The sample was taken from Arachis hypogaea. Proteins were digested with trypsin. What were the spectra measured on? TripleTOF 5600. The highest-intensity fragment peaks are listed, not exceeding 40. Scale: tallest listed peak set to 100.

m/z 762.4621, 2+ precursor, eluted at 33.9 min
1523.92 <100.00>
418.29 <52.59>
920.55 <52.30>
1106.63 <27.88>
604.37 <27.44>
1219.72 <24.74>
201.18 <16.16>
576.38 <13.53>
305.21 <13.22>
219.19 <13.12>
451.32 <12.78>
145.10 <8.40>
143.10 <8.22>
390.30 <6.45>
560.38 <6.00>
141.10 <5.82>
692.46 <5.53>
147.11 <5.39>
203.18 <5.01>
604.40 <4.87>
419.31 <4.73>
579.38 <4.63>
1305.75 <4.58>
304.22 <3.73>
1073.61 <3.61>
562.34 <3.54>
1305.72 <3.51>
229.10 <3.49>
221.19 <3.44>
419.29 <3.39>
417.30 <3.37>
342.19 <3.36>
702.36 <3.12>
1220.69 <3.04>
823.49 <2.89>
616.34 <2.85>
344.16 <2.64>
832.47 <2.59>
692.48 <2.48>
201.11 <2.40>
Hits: {"(+304.21)-LWPMLQK(+304.21)": "99%"}
Mods: an iTRAQ 8-plex tag on the N-terminus and an iTRAQ 8-plex tag on K7
Elemental formula: C58[13C]14H118N16[15N]2O15S
Error: -3.8 ppm
Matched intensity: 71%
Precursor neutral mass: 1522.910 Da
Order not shown by the fragments: none
Assignments: int PM-CO 201.11 | int PM 229.10 | tag ion 305.21 | int PML 342.19 | a1 390.30 | b1 418.29 | y1 451.32 | y2-NH3 562.34 | a2 576.38 | y2 579.38 | b2 604.37 | y3 692.46 | y4 823.49 | b4 832.47 | y5 920.55 | b6 1073.61 | y6 1106.63 | parent 1523.92